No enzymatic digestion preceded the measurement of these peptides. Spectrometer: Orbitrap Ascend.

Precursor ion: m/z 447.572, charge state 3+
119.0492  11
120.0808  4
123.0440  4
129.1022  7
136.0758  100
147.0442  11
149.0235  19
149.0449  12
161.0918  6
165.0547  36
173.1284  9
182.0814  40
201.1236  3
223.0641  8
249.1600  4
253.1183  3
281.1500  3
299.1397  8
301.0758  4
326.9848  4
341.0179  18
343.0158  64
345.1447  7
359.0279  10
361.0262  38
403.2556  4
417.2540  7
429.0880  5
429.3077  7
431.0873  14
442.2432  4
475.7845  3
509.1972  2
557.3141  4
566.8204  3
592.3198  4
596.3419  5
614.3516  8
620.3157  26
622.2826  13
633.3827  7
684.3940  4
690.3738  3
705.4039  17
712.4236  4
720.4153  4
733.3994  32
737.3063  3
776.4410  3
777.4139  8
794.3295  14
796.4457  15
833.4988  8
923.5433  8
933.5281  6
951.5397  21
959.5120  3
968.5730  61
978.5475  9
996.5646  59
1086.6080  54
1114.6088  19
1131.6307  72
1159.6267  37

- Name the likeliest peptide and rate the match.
  RKYGKSLYYY - confident

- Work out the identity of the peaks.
  136.0758 → immonium Y
182.0814 → y1+
345.1447 → y2+
417.2540 → b7++
633.3827 → b5+
720.4153 → b6+
833.4988 → b7+
968.5730 → a8+
978.5475 → b8-H2O+
996.5646 → b8+
1131.6307 → a9+
1159.6267 → b9+

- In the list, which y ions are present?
  y1 and y2.

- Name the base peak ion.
  The signal at m/z 136.0758 is annotated immonium Y: the immonium ion of tyrosine.

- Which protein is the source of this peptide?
  Annexin A2 (ANXA2, P07355), residues 309 to 318 (not unique: other genes encoding it, 1).